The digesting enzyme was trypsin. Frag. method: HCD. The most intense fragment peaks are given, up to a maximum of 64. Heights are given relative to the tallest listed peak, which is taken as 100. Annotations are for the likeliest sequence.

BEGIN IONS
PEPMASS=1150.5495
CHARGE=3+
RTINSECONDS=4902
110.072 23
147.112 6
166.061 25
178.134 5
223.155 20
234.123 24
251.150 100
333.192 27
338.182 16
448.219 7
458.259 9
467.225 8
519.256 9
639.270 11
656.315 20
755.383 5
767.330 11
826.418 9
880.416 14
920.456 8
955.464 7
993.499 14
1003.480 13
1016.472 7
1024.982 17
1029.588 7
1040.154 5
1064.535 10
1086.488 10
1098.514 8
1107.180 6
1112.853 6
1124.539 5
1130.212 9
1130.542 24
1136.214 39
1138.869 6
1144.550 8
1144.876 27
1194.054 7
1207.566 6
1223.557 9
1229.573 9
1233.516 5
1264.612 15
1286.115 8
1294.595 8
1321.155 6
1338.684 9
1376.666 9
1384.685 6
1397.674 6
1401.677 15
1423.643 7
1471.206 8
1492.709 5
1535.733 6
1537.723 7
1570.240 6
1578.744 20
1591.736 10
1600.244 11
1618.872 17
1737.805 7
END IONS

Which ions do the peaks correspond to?
147.112 y1+, 333.192 y2+, 448.219 y3+, 519.256 y4+, 656.315 y5+, 755.383 y6+, 826.418 y7+, 955.464 y8+, 1223.557 y10+, 1294.595 y11+, 1423.643 y12+, 1024.982 y18++, 1600.244 y29++, 1112.853 y30+++, 251.150 b2+, 338.182 b3+, 467.225 b4+, 639.270 b6+, 767.330 b7+, 880.416 b8+, 993.499 b9+, 1064.535 b10+, 1264.612 b12+, 1401.677 b13+, 1397.674 b26++, 1016.472 y18-NH3++, 1591.736 y29-NH3++, 1492.709 b28-H2O++, 223.155 a2+, 1144.550 precursor-H2O+++, 1144.876 precursor-NH3+++, 110.072 imm(H)

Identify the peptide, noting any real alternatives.
LHSEGDQLLAAEHPGRN[Deamidated]SIEAHMEAVHADWK - 98%